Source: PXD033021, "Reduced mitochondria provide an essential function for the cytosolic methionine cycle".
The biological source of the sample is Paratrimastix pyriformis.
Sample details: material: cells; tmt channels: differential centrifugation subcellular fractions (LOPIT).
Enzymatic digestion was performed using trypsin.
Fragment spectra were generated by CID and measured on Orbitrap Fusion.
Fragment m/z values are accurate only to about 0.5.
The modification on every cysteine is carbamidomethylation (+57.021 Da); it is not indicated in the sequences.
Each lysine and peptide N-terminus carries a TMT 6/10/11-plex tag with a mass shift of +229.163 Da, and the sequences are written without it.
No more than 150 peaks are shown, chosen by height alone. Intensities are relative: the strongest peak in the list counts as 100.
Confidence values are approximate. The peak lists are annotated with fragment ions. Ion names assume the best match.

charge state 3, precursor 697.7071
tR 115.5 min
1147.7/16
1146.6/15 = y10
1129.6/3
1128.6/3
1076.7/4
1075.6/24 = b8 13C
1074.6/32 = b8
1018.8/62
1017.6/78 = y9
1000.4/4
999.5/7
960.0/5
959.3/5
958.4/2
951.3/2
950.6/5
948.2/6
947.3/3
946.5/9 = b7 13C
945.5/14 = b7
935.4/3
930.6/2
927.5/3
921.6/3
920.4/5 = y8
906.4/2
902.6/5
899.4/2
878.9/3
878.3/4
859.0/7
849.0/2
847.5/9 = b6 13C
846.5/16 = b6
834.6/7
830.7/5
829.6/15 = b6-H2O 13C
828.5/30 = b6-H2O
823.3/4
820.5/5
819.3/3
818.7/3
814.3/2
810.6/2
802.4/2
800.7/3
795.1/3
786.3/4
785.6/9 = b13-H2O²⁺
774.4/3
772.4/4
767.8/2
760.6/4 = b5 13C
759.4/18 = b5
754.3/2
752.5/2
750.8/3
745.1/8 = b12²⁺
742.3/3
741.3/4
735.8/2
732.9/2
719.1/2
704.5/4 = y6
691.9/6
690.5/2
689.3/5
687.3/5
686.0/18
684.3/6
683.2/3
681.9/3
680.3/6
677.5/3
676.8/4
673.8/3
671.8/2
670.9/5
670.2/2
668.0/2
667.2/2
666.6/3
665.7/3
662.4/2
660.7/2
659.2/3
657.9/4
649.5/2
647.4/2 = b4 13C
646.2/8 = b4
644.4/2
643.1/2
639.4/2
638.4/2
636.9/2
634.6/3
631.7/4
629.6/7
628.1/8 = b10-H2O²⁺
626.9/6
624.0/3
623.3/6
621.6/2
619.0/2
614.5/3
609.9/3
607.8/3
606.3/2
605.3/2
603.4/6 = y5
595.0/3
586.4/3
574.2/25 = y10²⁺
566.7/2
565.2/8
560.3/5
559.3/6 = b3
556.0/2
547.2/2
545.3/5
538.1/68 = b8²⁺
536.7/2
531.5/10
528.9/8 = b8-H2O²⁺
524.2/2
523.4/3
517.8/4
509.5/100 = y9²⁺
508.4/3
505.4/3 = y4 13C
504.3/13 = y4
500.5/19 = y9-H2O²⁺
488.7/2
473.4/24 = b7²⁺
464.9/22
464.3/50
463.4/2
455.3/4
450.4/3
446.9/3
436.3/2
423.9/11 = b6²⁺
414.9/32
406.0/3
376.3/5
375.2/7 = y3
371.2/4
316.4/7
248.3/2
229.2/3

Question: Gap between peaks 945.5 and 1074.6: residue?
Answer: Difference 129.1, in line with glutamate (E) (residue mass 129.0).

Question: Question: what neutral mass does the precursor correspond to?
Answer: M = (m/z − 1.00728) × 3 = 2090.099 Da.

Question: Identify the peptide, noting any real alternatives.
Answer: ESLSLSVEPTDTVESLR, 99%